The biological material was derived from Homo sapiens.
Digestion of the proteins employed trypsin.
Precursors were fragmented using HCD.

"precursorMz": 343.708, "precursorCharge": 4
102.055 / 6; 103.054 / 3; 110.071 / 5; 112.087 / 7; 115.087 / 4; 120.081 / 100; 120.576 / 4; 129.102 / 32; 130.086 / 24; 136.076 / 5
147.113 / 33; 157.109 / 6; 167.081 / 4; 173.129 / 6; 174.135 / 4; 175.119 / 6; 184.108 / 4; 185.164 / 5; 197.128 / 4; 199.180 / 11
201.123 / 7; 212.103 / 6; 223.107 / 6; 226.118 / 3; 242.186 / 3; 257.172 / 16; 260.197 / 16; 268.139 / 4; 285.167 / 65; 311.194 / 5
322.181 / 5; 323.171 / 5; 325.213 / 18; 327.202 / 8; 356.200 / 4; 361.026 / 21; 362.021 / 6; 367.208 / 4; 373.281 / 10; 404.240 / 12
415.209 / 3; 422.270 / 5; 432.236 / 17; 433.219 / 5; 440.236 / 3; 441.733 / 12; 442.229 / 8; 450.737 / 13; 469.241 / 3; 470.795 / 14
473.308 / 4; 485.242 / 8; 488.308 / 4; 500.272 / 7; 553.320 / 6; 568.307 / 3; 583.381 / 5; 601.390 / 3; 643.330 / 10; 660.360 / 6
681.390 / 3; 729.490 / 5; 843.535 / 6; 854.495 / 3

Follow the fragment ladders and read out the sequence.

Charge 4+ and m/z 343.708 put the neutral mass of the precursor at 1370.803 Da.

With water plus a proton (19.018) as the starting point, the y ladder from the C-terminus reads:
y1 147.113: +128.095 = K
y2 260.197: +113.084 = L/I
y3 373.281: +113.084 = L/I
y5 601.390: +228.109 = a mass that would fit D + L/I, or E + V, or M + P
y6 729.490: +128.100 = K
y7 843.535: +114.045 = N
From the final y ion to the whole peptide (MH+): 528.28 = a gap, left open

b series, read from the N-terminus, beginning at a proton (1.007):
b2 285.167: +284.160 = a mass that would fit Q + R
b3 432.236: +147.069 = F
b5 643.330: +211.094 = a mass that would fit N + P

Joining the ladders at b 432.236 and y 843.535: 97.05 = P

Combined: <284.160>FPNK<228.109>LLK. These steps give only the mass of each gap. I and L are not distinguished.

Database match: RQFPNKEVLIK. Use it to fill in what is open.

Gap 284.160 -> RQ (284.160)
Gap 228.109 -> EV (228.111)
The whole peptide comes to 1370.803 Da, against 1370.803 measured.

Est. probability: 99%
Annotated peaks: immonium E = 102.055 | immonium R-NH3 = 112.087 | immonium F = 120.081 | y1-H2O = 129.102 | y1-NH3 = 130.086 | y1 = 147.113 | int PN-CO = 184.108 | int PN = 212.103 | y2-H2O = 242.186 | a2 = 257.172 | y2 = 260.197 | b2-NH3 = 268.139 | b2 = 285.167 | y3 = 373.281 | a3 = 404.240 | b3-NH3 = 415.209 | y7++ = 422.270 | b3 = 432.236 | b7-H2O++ = 441.733 | b7-NH3++ = 442.229 | b7++ = 450.737 | int PNKE = 469.241 | y8++ = 470.795 | b8++ = 500.272 | int PNKEV = 568.307 | y5-H2O = 583.381 | y5 = 601.390 | b5 = 643.330 | int PNKEVL = 681.390 | y6 = 729.490 | y7 = 843.535